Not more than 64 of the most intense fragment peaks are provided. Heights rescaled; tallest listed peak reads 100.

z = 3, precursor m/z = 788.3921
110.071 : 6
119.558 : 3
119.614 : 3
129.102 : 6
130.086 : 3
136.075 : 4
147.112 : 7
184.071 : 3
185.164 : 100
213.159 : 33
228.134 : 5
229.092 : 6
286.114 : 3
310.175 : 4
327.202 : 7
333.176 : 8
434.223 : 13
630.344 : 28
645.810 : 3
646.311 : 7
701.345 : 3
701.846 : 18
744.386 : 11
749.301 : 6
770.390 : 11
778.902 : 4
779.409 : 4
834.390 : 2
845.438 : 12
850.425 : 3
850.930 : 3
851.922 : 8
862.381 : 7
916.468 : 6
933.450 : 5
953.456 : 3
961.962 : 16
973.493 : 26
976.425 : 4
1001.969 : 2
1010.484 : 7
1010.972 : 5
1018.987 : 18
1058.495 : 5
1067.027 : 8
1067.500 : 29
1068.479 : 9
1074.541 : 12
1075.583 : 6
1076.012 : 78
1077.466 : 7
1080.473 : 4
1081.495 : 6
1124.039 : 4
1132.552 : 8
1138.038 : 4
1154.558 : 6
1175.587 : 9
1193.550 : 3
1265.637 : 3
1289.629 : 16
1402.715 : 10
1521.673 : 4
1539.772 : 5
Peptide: VINNGYYHLNTTGATNPVTGEK [99%]
Chemical formula: C103H159N29O35; Mass error: -0.4 ppm; Share of listed intensity explained: 77%; Backbone bonds with an ion: 19 of 21; Stretches of unproven order: P17-V18, G20-E21
Identified fragments:
| m/z | ion |
|---|---|
| 110.071 | imm. H |
| 129.102 | y1-H2O |
| 130.086 | y1-NH3 |
| 136.075 | imm. Y |
| 147.112 | y1 |
| 185.164 | a2 |
| 213.159 | b2 |
| 228.134 | IN internal |
| 229.092 | NN internal |
| 286.114 | NNG internal |
| 310.175 | b3-NH3 |
| 327.202 | b3 |
| 333.176 | y3 |
| 434.223 | y4 |
| 630.344 | y6 |
| 744.386 | y7 |
| 770.390 | y15²⁺ |
| 845.438 | y8 |
| 851.922 | y16²⁺ |
| 916.468 | y9 |
| 933.450 | y17²⁺ |
| 953.456 | y18-NH3²⁺ |
| 961.962 | y18²⁺ |
| 973.493 | y10 |
| 1018.987 | y19²⁺ |
| 1067.500 | y20-NH3²⁺ |
| 1074.541 | b9 |
| 1076.012 | y20²⁺ |
| 1124.039 | y21-NH3²⁺ |
| 1132.552 | y21²⁺ |
| 1175.587 | y12 |
| 1289.629 | b11 |
| 1402.715 | y14 |
| 1539.772 | y15 |

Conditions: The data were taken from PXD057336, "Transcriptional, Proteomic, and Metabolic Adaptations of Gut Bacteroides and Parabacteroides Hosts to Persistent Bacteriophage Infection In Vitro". The protease here was trypsin. Instrument: Orbitrap Exploris 480 (fragmentation by HCD).